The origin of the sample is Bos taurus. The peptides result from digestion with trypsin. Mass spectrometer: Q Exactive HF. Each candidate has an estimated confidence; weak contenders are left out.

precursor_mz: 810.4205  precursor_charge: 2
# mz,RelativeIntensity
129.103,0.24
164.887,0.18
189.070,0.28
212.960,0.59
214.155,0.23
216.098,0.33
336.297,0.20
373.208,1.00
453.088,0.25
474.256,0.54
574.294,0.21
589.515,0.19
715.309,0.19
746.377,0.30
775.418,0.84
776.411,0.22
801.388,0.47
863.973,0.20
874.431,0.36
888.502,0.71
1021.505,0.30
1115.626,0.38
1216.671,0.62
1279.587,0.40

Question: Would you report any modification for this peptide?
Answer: None.

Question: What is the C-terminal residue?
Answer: Lysine (K).

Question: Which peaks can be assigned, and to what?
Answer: 373.208 y(3), 474.256 y(4), 775.418 y(7), 888.502 y(8), 1115.626 y(10), 1216.671 y(11), 189.070 b(2), 129.103 y(1)-H2O, 715.309 b(7)-NH3, 216.098 internal SQ

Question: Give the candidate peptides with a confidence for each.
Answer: GMSQTNLITTVTPEK
Assignment confidence: high, 99%
Another precursor seems to contribute: QLVEEFQTAGGVGER/2 at m/z 810.40, with 574.294 y(6), 746.377 y(8), 874.431 b(7), 1021.505 y(10), 1279.587 y(12)